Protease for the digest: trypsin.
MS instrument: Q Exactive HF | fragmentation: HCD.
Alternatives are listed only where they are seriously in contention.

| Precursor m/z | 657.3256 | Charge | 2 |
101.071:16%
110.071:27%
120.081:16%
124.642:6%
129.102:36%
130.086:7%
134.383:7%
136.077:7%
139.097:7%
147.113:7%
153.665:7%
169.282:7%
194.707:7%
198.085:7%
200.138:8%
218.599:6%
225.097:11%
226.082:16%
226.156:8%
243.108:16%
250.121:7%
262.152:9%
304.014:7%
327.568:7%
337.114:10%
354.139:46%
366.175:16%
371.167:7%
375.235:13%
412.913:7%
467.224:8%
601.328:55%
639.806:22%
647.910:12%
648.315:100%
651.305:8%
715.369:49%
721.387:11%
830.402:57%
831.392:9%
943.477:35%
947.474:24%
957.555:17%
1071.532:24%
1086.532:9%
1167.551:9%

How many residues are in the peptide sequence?
Residue count: 11.

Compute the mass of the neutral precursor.
That works out to 1312.637 Da: (m/z − 1.00728) × 2.

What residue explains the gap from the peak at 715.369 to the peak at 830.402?
That is a gap of 115.033, so it matches aspartate (D) (residue mass 115.027).

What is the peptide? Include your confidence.
#1 QNQLDNPELSR	almost certain

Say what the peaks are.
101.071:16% a1
110.071:27% none
120.081:16% none
124.642:6% none
129.102:36% none
130.086:7% none
134.383:7% none
136.077:7% none
139.097:7% none
147.113:7% none
153.665:7% none
169.282:7% none
194.707:7% none
198.085:7% none
200.138:8% none
218.599:6% none
225.097:11% b2-H2O
226.082:16% b2-NH3
226.156:8% none
243.108:16% b2
250.121:7% none
262.152:9% y2
304.014:7% none
327.568:7% none
337.114:10% none
354.139:46% b3-NH3
366.175:16% none
371.167:7% b3
375.235:13% y3
412.913:7% none
467.224:8% b4-NH3
601.328:55% y5
639.806:22% none
647.910:12% none
648.315:100% p-H2O++
651.305:8% none
715.369:49% y6
721.387:11% none
830.402:57% y7
831.392:9% none
943.477:35% y8
947.474:24% none
957.555:17% none
1071.532:24% y9
1086.532:9% none
1167.551:9% none

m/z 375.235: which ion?
The ion y3 gives the peak at m/z 375.235; it corresponds to the last 3 residues (LSR), charge 1+.

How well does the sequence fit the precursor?
With a calculated m/z of 657.3258, the error comes to -0.4 ppm.

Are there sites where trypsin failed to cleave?
No missed cleavages.